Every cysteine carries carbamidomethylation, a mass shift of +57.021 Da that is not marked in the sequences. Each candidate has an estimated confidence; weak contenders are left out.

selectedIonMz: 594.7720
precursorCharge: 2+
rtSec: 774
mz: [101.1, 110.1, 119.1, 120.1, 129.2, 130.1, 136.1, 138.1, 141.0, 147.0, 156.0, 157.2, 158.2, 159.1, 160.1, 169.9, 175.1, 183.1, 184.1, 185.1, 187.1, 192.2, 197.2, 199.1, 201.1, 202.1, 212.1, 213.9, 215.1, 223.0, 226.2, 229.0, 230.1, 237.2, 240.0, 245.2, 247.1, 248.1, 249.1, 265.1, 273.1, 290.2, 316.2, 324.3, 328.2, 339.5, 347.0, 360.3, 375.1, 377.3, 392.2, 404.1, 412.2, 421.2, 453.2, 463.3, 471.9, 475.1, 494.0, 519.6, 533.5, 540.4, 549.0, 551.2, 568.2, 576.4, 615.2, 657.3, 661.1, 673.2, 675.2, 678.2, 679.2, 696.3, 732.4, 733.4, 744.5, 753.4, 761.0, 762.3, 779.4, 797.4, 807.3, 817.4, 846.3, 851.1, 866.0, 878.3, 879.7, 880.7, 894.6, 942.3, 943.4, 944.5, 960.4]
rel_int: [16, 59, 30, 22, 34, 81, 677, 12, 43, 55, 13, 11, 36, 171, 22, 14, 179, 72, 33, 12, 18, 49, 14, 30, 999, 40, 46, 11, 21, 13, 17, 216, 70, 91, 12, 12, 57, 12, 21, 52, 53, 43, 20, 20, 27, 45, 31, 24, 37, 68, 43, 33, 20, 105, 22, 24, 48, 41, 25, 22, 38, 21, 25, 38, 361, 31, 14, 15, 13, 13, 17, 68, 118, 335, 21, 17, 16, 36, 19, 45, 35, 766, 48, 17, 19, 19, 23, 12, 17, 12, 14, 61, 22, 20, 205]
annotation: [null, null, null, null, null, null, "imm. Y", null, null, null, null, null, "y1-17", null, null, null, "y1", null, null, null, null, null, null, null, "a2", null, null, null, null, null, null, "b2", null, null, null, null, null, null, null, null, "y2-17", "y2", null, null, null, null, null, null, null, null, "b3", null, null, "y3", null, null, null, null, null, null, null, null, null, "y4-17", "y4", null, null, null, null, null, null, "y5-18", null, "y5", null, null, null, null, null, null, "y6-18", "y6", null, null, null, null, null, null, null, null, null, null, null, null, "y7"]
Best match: DLYTQFMDR (0.99)
Mods: none
Elemental formula: C52H77N13O17S
Share of listed intensity explained: 62%
Bonds covered: 7 of 8
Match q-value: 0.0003
Precursor neutral mass: 1187.529 Da

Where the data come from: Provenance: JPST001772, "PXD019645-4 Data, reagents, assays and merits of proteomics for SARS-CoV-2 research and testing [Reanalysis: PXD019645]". Digestion enzyme: trypsin. Data were collected on Orbitrap Fusion Lumos. Fragment tolerance: 0.5 m/z.